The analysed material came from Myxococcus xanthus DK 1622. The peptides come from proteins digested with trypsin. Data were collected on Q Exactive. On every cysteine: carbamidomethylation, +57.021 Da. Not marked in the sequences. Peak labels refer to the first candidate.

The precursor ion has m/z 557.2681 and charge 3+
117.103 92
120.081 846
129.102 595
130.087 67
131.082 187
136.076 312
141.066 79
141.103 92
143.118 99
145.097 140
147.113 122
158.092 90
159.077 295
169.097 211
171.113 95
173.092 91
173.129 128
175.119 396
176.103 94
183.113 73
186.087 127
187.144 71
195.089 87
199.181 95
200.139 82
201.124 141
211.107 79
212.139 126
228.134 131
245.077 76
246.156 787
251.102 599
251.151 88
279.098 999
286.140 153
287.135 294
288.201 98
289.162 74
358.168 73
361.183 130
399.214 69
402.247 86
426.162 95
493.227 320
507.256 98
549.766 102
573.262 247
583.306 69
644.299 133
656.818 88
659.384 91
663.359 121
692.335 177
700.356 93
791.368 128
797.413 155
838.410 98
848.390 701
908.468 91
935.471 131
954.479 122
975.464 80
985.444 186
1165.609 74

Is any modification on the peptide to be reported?
Nope.

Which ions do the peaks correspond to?
y1 +R (175.119), y2 +A (246.156), y3 +D (361.183), y5 +PD (573.262), y6 +A (644.299), y7 +F (791.368), y8 +G (848.390), y9 +H (985.444), y9^2 (493.227), y10^2 +I (549.766), y12^2 +VD (656.818), y13^2 +A (692.335), b2 +TG (159.077), b3 +Q (287.135), b4 +A (358.168), y1-17 (158.092), b2-18 (141.066), a2 (131.082), int AP-28 (141.103), int AV-28 (143.118), int AP (169.097), int AV (171.113), int GQ (186.087), int HG (195.089), int IH (251.151), int AVD (286.140), immonium F (120.081)

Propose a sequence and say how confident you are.
TGQAVDIHGFAPDDAR
P(correct): 99%
Other possibilities: none found